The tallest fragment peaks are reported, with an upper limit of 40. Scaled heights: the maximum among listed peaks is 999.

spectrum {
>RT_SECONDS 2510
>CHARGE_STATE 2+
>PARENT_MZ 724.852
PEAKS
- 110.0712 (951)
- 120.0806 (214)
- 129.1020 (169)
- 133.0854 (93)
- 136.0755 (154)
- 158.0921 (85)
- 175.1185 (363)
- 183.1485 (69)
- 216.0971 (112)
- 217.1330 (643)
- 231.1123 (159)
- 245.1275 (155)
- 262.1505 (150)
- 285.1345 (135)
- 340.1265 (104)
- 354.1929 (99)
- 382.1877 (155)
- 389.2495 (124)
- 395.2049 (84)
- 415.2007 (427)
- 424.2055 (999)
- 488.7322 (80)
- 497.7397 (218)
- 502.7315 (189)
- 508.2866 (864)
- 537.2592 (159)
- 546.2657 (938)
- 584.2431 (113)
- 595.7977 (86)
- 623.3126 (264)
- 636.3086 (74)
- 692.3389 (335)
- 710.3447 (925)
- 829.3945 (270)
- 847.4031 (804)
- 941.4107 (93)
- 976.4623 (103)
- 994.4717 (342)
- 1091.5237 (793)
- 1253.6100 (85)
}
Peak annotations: 175.1185: y1+ +R, 395.2049: y3+ +GY, 508.2866: y4+ +L, 623.3126: y5+ +D, 710.3447: y6+ +S, 847.4031: y7+ +H, 424.2055: y7++, 994.4717: y8+ +F, 497.7397: y8++, 1091.5237: y9+ +P, 546.2657: y9++, 595.7977: y10++ +V, 941.4107: b8+, 158.0921: y1-NH3+, 692.3389: y6-H2O+, 829.3945: y7-H2O+, 415.2007: y7-H2O++, 976.4623: y8-H2O+, 488.7322: y8-H2O++, 537.2592: y9-H2O++, 231.1123: a2+, 217.1330: int. PF-CO, 245.1275: int. PF, 285.1345: int. FH, 340.1265: int. HSD, 382.1877: int. PFH, 584.2431: int. PFHSD, 110.0712: imm. H, 120.0806: imm. F, 136.0755: imm. Y
Assignment: [Gln->pyro-Glu]-QFVPFHSDLGYR [99%]
Explained intensity: 90% | Backbone bonds with an ion: 9 of 11 | Taxon: Homo sapiens | Observed mass: 1447.689 Da

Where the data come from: The sample was taken from Homo sapiens. Sample conditions: run type: fraction series; strain: MHCC97H; material: cells; health: hepatocellular carcinoma; method: Q Exactive, data-dependent LC-MS/MS. Which fragmentation method? HCD.